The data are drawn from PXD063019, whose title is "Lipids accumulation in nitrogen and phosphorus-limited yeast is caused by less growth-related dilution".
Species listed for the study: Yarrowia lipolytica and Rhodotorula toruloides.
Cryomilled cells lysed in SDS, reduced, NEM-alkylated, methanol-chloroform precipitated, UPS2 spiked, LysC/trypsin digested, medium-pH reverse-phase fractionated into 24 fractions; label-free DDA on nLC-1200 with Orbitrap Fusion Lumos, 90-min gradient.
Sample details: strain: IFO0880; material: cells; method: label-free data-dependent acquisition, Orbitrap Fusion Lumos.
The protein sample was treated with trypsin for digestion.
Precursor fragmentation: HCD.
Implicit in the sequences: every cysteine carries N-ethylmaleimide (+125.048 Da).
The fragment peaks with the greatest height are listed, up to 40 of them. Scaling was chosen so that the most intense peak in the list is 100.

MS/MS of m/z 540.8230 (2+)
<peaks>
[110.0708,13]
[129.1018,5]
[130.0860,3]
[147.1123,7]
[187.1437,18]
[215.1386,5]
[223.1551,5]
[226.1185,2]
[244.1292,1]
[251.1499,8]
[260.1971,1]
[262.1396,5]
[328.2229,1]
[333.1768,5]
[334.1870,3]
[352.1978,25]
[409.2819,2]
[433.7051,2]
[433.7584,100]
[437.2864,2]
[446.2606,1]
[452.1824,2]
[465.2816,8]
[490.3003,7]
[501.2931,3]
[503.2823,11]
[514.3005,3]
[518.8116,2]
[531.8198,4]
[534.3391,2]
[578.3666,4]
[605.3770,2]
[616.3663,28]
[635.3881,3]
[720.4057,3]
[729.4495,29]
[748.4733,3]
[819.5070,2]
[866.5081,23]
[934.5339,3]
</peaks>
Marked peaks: 147.1123 = y1 +K; 262.1396 = y2 +D; 333.1768 = y3 +A; 446.2606 = y4 +L; 503.2823 = y5 +G; 616.3663 = y6 +L; 729.4495 = y7 +I; 866.5081 = y8 +H; 433.7584 = y8++; 490.3003 = y9++ +L; 215.1386 = b2 +TL; 352.1978 = b3 +H; 465.2816 = b4 +I; 578.3666 = b5 +L; 635.3881 = b6 +G; 748.4733 = b7 +L; 819.5070 = b8 +A; 934.5339 = b9 +D; 129.1018 = y1-H2O; 130.0860 = y1-NH3; 244.1292 = y2-H2O; 334.1870 = b3-H2O; 187.1437 = a2; 437.2864 = a4; 531.8198 = precursor-H2O++; 223.1551 = internal LH-CO; 251.1499 = internal LH; 110.0708 = Imm-H
Interpretation: TLHILGLADK (secure)
PTMs: none
Monoisotopic mass: 1079.6339 Da
Backbone bonds with an ion: 9 of 9
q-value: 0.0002
Measured neutral mass: 1079.631 Da
Order not shown by the fragments: none